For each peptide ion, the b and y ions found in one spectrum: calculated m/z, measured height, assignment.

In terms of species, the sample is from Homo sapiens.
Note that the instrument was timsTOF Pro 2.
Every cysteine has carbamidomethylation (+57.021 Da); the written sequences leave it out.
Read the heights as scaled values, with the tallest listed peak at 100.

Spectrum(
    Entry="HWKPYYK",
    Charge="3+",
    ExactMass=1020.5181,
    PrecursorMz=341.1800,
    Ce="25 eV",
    ions=[(310.176, 54, "y2"), (324.146, 38, "b2"), (452.240, 52, "b3"), (473.239, 51, "y3"), (570.292, 100, "y4"), (698.387, 30, "y5"), (712.357, 30, "b5")]
)

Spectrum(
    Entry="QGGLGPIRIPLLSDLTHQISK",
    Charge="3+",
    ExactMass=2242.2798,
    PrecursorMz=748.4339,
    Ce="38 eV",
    ions=[(234.145, 30, "y2"), (243.109, 4, "b3"), (347.229, 46, "y3"), (356.193, 18, "b4"), (357.201, 45, "y6^2"), (390.230, 53, "b8^2"), (413.214, 31, "b5"), (413.743, 56, "y7^2"), (446.772, 91, "b9^2"), (475.287, 44, "y4"), (495.298, 38, "b10^2"), (514.772, 31, "y9^2"), (551.840, 42, "b11^2"), (571.314, 35, "y10^2"), (608.382, 46, "b12^2"), (612.346, 72, "y5"), (623.351, 25, "b7"), (651.898, 34, "b13^2"), (676.383, 40, "y12^2"), (709.412, 50, "b14^2"), (713.394, 30, "y6"), (732.925, 36, "y13^2"), (765.954, 42, "b15^2"), (779.452, 32, "b8"), (810.975, 65, "y14^2"), (826.478, 68, "y7"), (867.517, 43, "y15^2"), (885.007, 50, "b17^2"), (892.536, 60, "b9"), (916.044, 87, "y16^2"), (941.505, 38, "y8"), (944.554, 100, "y17^2"), (949.036, 37, "b18^2"), (1001.096, 79, "y18^2"), (1005.578, 14, "b19^2"), (1028.537, 34, "y9"), (1029.607, 34, "y19^2"), (1049.094, 74, "b20^2"), (1058.118, 28, "y20^2"), (1102.673, 45, "b11"), (1141.621, 18, "y10"), (1215.757, 19, "b12"), (1254.705, 13, "y11"), (1351.758, 5, "y12")]
)

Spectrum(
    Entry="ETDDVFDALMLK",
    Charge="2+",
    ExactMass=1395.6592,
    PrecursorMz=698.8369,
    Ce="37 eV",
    ions=[(391.237, 85, "y3"), (461.151, 39, "b4"), (690.385, 76, "y6"), (837.454, 100, "y7"), (936.522, 100, "y8"), (1166.576, 39, "y10")]
)

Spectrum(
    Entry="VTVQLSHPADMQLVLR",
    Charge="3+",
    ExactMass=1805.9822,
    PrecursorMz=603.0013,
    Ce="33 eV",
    ions=[(387.271, 36, "y3"), (428.250, 26, "b4"), (473.263, 28, "y8^2"), (500.355, 17, "y4"), (521.789, 71, "y9^2"), (524.775, 41, "b10^2"), (541.334, 17, "b5"), (590.295, 33, "b11^2"), (590.319, 28, "y10^2"), (628.414, 18, "y5"), (633.835, 57, "y11^2"), (654.324, 27, "b12^2"), (690.377, 63, "y12^2"), (754.406, 42, "y13^2"), (759.455, 30, "y6"), (765.425, 20, "b7"), (803.940, 57, "y14^2"), (854.464, 82, "y15^2"), (874.482, 41, "y7"), (933.515, 19, "b9"), (945.519, 27, "y8"), (1042.571, 100, "y9"), (1048.542, 6, "b10"), (1179.583, 40, "b11"), (1179.630, 18, "y10"), (1266.662, 27, "y11"), (1307.641, 12, "b12"), (1379.746, 11, "y12"), (1507.805, 15, "y13")]
)

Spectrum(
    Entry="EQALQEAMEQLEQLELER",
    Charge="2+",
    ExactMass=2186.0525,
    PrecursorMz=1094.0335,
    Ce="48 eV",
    ions=[(258.108, 69, "b2"), (304.162, 58, "y2"), (329.146, 100, "b3"), (417.246, 28, "y3"), (442.230, 41, "b4"), (546.288, 40, "y4"), (570.288, 51, "b5"), (659.372, 63, "y5"), (699.331, 37, "b6"), (770.368, 36, "b7"), (787.431, 47, "y6"), (901.408, 29, "b8"), (916.473, 33, "y7"), (1029.557, 42, "y8"), (1030.451, 46, "b9"), (1157.616, 45, "y9"), (1158.510, 59, "b10"), (1271.594, 26, "b11"), (1286.659, 24, "y10"), (1488.736, 26, "y12"), (1617.779, 7, "y13"), (1641.779, 6, "b14")]
)

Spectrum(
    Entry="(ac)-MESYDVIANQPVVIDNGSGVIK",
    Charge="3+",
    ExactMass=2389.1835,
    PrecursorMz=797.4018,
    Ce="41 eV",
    ions=[(303.101, 58, "b2"), (390.133, 73, "b3"), (395.209, 60, "y8^2"), (416.287, 58, "y4"), (501.285, 86, "y10^2"), (553.196, 43, "b4"), (560.340, 91, "y6"), (599.346, 86, "y12^2"), (668.223, 69, "b5"), (674.383, 70, "y7"), (720.396, 27, "y14^2"), (767.292, 45, "b6"), (789.410, 98, "y8"), (812.457, 8, "y16^2"), (880.376, 68, "b7"), (902.494, 96, "y9"), (919.505, 37, "y18^2"), (951.413, 77, "b8"), (1001.563, 94, "y10"), (1044.552, 30, "y20^2"), (1100.631, 20, "y11"), (1193.514, 48, "b10"), (1197.684, 100, "y12"), (1290.567, 23, "b11"), (1325.742, 35, "y13"), (1510.822, 34, "y15")]
)

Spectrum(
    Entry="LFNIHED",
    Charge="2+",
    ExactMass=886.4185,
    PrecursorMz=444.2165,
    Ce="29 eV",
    ions=[(261.160, 28, "b2"), (400.146, 100, "y3"), (513.230, 38, "y4"), (625.346, 26, "b5"), (627.273, 47, "y5"), (774.342, 16, "y6")]
)

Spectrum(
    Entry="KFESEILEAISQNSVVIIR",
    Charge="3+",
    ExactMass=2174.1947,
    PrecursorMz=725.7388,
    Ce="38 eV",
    ions=[(288.203, 19, "y2"), (367.690, 26, "b6^2"), (401.287, 13, "y3"), (405.213, 21, "b3"), (424.232, 23, "b7^2"), (464.782, 35, "y8^2"), (488.753, 42, "b8^2"), (492.245, 27, "b4"), (500.355, 52, "y4"), (508.298, 63, "y9^2"), (524.271, 36, "b9^2"), (599.424, 75, "y5"), (600.359, 17, "y11^2"), (621.288, 22, "b5"), (624.330, 49, "b11^2"), (686.456, 100, "y6"), (734.372, 34, "b6"), (745.380, 26, "b13^2"), (788.896, 42, "b14^2"), (800.499, 98, "y7"), (842.486, 6, "y15^2"), (847.456, 68, "b7"), (928.557, 51, "y8"), (944.507, 14, "b17^2"), (976.499, 73, "b8"), (1015.589, 96, "y9"), (1047.536, 52, "b9"), (1128.674, 39, "y10"), (1160.620, 25, "b10"), (1199.711, 16, "y11"), (1247.652, 23, "b11"), (1375.710, 11, "b12"), (1441.837, 8, "y13"), (1576.785, 13, "b14")]
)

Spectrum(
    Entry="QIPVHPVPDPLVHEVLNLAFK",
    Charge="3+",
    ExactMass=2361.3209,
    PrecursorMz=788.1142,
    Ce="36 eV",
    ions=[(242.150, 23, "b2"), (535.803, 40, "y9^2"), (575.330, 45, "b5"), (585.338, 30, "y10^2"), (592.345, 51, "y5"), (672.383, 40, "b6"), (690.406, 100, "y12^2"), (705.429, 29, "y6"), (715.401, 33, "b13^2"), (779.922, 40, "b14^2"), (796.446, 38, "y14^2"), (804.498, 30, "y7"), (829.457, 23, "b15^2"), (885.999, 50, "b16^2"), (894.506, 45, "y16^2"), (933.540, 31, "y8"), (943.020, 43, "b17^2"), (963.036, 35, "y17^2"), (983.531, 25, "b9"), (1035.081, 55, "b19^2"), (1061.096, 59, "y19^2"), (1070.599, 23, "y9"), (1169.668, 4, "y10"), (1193.668, 13, "b11")]
)

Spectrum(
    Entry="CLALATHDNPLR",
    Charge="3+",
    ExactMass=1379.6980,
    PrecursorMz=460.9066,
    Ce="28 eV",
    ions=[(345.159, 14, "b3"), (376.196, 65, "y6^2"), (385.256, 51, "y3"), (426.720, 45, "y7^2"), (462.238, 61, "y8^2"), (499.299, 98, "y4"), (518.780, 53, "y9^2"), (554.299, 78, "y10^2"), (614.326, 100, "y5"), (751.385, 52, "y6"), (852.432, 49, "y7"), (923.469, 47, "y8")]
)

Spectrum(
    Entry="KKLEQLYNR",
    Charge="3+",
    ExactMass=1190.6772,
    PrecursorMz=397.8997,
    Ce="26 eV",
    ions=[(289.162, 70, "y2"), (370.281, 33, "b3"), (452.225, 100, "y3"), (499.324, 50, "b4"), (565.309, 77, "y4"), (627.382, 28, "b5"), (693.368, 42, "y5"), (740.466, 37, "b6"), (822.410, 40, "y6"), (935.495, 14, "y7")]
)